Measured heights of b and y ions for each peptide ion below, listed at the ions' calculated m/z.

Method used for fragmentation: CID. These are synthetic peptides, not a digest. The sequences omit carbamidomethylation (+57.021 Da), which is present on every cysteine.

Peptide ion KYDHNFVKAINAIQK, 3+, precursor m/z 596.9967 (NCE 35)
275.171,60 <y2>
292.166,20 <b2>
329.651,20 <b5²⁺>
379.232,20 <y7²⁺>
388.255,30 <y3>
403.185,50 <b6²⁺>
407.193,70 <b3>
443.279,130 <y8²⁺>
452.719,150 <b7²⁺>
459.293,80 <y4>
492.814,90 <y9²⁺>
516.767,140 <b8²⁺>
544.251,779 <b4>
552.285,180 <b9²⁺>
566.348,60 <y10²⁺>
573.336,170 <y5>
608.827,30 <b10²⁺>
623.369,40 <y11²⁺>
658.294,30 <b5>
665.849,20 <b11²⁺>
686.420,150 <y6>
691.899,380 <y12²⁺>
701.367,70 <b12²⁺>
749.412,390 <y13²⁺>
757.457,490 <y7>
805.363,80 <b6>
821.939,300 <b14²⁺>
830.944,999 <y14²⁺>
885.552,150 <y8>
904.431,200 <b7>
984.620,40 <y9>
1032.526,20 <b8>

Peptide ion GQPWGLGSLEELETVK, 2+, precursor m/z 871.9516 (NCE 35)
639.325,40 <b6>
779.412,999 <y14²⁺>
843.441,20 <y15²⁺>
847.441,20 <y7>
960.525,10 <y8>
1047.557,30 <y9>
1104.578,100 <y10>
1217.662,20 <y11>
1274.684,50 <y12>
1557.816,30 <y14>

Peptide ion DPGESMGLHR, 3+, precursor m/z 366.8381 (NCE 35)
156.593,20 <y2²⁺>
175.119,40 <y1>
213.087,140 <b2>
241.645,50 <y4²⁺>
270.108,40 <b3>
307.166,210 <y5²⁺>
312.178,90 <y2>
350.682,250 <y6²⁺>
399.151,50 <b4>
415.203,90 <y7²⁺>
425.262,60 <y3>
443.714,999 <y8²⁺>
462.698,30 <b9²⁺>
482.283,110 <y4>
486.183,50 <b5>
492.240,60 <y9²⁺>
613.324,10 <y5>
617.224,20 <b6>
674.245,20 <b7>
700.356,20 <y6>

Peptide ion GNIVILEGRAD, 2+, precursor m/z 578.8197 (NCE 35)
172.072,11 <b2>
205.082,66 <y2>
285.156,505 <b3>
361.183,99 <y3>
384.224,340 <b4>
387.211,44 <y7²⁺>
418.204,461 <y4>
436.745,22 <y8²⁺>
476.782,483 <b9²⁺>
493.287,66 <y9²⁺>
497.308,318 <b5>
512.301,812 <b10²⁺>
547.247,714 <y5>
550.309,933 <y10²⁺>
610.392,176 <b6>
660.331,439 <y6>
739.435,296 <b7>
773.415,626 <y7>
796.456,55 <b8>
872.484,999 <y8>
952.557,274 <b9>
985.568,22 <y9>
1023.595,55 <b10>

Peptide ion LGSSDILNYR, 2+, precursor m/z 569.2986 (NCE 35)
171.113,70 <b2>
175.119,70 <y1>
258.145,100 <b3>
338.182,480 <y2>
345.177,40 <b4>
397.214,30 <y6²⁺>
440.730,30 <y7²⁺>
452.225,999 <y3>
460.204,410 <b5>
484.246,350 <y8²⁺>
512.757,80 <y9²⁺>
565.309,829 <y4>
573.288,40 <b6>
678.393,789 <y5>
686.372,310 <b7>
793.420,649 <y6>
800.415,100 <b8>
880.452,430 <y7>
963.478,50 <b9>
967.484,500 <y8>
1024.506,340 <y9>

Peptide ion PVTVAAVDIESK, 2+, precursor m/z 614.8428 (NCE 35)
197.128,166 <b2>
234.145,67 <y2>
298.176,166 <b3>
345.687,33 <y6²⁺>
363.187,33 <y3>
397.245,166 <b4>
466.258,33 <y9²⁺>
468.282,233 <b5>
476.271,166 <y4>
539.319,200 <b6>
566.316,33 <y11²⁺>
591.298,300 <y5>
638.387,100 <b7>
690.367,333 <y6>
753.414,100 <b8>
761.404,533 <y7>
832.441,733 <y8>
866.498,33 <b9>
931.509,300 <y9>
995.541,100 <b10>
1032.557,999 <y10>
1131.626,33 <y11>

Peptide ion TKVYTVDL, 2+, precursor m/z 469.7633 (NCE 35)
230.150,380 <b2>
246.644,20 <b4²⁺>
247.129,769 <y2>
329.218,150 <b3>
346.197,120 <y3>
404.216,210 <b7²⁺>
419.239,20 <y7²⁺>
447.245,749 <y4>
492.282,719 <b4>
593.329,170 <b5>
610.308,200 <y5>
692.398,999 <b6>
709.377,539 <y6>
807.425,589 <b7>

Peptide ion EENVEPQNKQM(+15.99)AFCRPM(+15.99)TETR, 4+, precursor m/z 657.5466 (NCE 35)
276.167,10 <y2>
534.751,10 <b9²⁺>
563.262,10 <y13³⁺>
601.246,40 <b5>
607.276,30 <y9²⁺>
642.795,80 <y10²⁺>
643.962,30 <y15³⁺>
676.313,999 <y16³⁺>
698.299,20 <b6>
716.312,40 <y11²⁺>
719.328,330 <y17³⁺>
752.350,50 <y18³⁺>
780.342,10 <y12²⁺>
784.673,10 <b19³⁺>
790.365,120 <y19³⁺>